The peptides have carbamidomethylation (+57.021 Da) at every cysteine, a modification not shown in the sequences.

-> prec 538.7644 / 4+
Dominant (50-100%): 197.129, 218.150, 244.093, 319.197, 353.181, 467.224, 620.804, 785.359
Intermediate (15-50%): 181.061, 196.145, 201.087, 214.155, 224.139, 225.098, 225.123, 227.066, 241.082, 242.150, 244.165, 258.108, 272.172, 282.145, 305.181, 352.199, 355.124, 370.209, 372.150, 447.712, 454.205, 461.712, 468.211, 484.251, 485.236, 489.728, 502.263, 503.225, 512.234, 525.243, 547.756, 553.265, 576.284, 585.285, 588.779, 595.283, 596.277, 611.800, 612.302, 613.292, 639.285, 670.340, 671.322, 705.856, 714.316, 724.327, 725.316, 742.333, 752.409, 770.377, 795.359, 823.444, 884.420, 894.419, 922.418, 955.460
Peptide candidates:
#1 QLQDQEAVAGQREENHTAK - 0.99
Modifications: none
Formula: C87H142N30O34
Intensity explained: 55%
Cleavages seen: 10 of 18
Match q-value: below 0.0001
Protein's organism: Leishmania mexicana
Precursor neutral mass: 2151.028 Da
Residues the ladder does not order: Q1-L2, G10-H16, A18-K19
Fragment annotation: y_2 (218.15), y_3 (319.20), y_10²⁺ (585.29), y_11²⁺ (620.80), y_12²⁺ (670.34), y_13²⁺ (705.86), y_14²⁺ (770.38), b_2 (242.15), b_3 (370.21), b_4 (485.24), b_5 (613.29), b_6 (742.33), y_10-H2O²⁺ (576.28), y_11-H2O²⁺ (611.80), b_2-H2O (224.14), b_2-NH3 (225.12), b_3-H2O (352.20), b_3-NH3 (353.18), b_4-H2O (467.22), b_4-NH3 (468.21), b_5-H2O (595.28), b_6-H2O (724.33), b_6-NH3 (725.32), b_7-H2O (795.36), a_2 (214.16), EA internal (201.09), QD internal (244.09), QE internal (258.11), QDQ internal (372.15), y_11-H2O²⁺ 13C (612.30)

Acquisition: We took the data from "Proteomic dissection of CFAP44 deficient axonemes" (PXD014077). The sample was obtained from Leishmania mexicana MHOM/GT/2001/U1103. Digested with trypsin. Data were collected with HCD fragmentation on Q Exactive.